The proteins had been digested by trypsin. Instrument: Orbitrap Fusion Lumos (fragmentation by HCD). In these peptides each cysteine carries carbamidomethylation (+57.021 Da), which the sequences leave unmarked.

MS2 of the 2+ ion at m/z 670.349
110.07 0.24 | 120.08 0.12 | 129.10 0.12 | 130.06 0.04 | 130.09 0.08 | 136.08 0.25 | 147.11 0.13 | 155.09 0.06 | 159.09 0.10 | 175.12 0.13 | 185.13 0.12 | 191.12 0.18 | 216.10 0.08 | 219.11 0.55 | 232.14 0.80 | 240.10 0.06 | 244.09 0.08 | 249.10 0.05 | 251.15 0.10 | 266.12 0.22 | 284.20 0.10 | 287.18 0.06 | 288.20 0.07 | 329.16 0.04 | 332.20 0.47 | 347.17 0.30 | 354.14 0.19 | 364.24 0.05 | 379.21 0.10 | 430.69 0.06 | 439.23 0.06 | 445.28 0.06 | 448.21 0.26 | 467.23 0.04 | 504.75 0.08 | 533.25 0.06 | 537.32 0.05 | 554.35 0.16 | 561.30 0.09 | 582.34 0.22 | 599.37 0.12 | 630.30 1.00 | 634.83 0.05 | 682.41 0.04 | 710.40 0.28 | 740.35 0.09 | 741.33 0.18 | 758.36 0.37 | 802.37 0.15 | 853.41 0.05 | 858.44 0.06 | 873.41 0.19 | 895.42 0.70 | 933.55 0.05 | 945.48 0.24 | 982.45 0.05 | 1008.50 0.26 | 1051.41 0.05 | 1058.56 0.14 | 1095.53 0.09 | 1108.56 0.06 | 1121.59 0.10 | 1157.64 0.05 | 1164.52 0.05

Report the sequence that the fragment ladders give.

A neutral mass of 1338.683 Da follows from the precursor at m/z 670.349 with charge 2+.

y ladder, starting at 19.018 for water plus a proton, read from the C-terminus:
y1 175.12: +156.10 = R
y2 232.14: +57.02 = G
y3 347.17: +115.03 = possibly D
y4 533.25: +186.08 = W
y5 630.30: +97.05 = P
y6 758.36: +128.06 = Q
y7 895.42: +137.06 = H
y8 1008.50: +113.08 = L/I
y9 1121.59: +113.09 = L/I
Delta (MH+ - last y): 218.10 = a gap, perhaps A + F

b series, read from the N-terminus, starting from a proton (1.007):
b2 219.11: +218.10 = a gap, perhaps A + F
b3 332.20: +113.09 = L/I
b4 445.28: +113.08 = L/I
b5 582.34: +137.06 = H
b6 710.40: +128.06 = Q
b(n) 1108.56: +398.16 = a gap of unknown composition
Delta mass, final b ion to full peptide (MH+ minus water): 213.12 = a gap, perhaps G + R, or N + V

What the steps support is [218.10 Da]LLHQPW[115.03 Da]GR; they leave the rest open. Read L as L or I.

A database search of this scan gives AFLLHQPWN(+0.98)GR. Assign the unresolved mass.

218.10 Da is AF, whose residues add up to 218.106.
115.03 Da is N(+0.98), whose residues add up to 115.027.
The peptide's calculated mass is 1338.683 Da.

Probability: 99%
Fragment assignments:
y1 175.12
y2 232.14
y3 347.17
y4 533.25
y5 630.30
y6 758.36
y7 895.42
y7++ 448.21
y8 1008.50
y8++ 504.75
y9 1121.59
y9++ 561.30
y10++ 634.83
b2 219.11
b3 332.20
b4 445.28
b5 582.34
b6 710.40
b9 1108.56
y3-H2O 329.16
y6-NH3 741.33
a2 191.12
a5 554.35
a6 682.41
internal-LH 251.15
internal-HQ 266.12
internal-LLH 364.24
internal-LHQ 379.21
imm(H) 110.07
imm(F) 120.08
imm(W) 159.09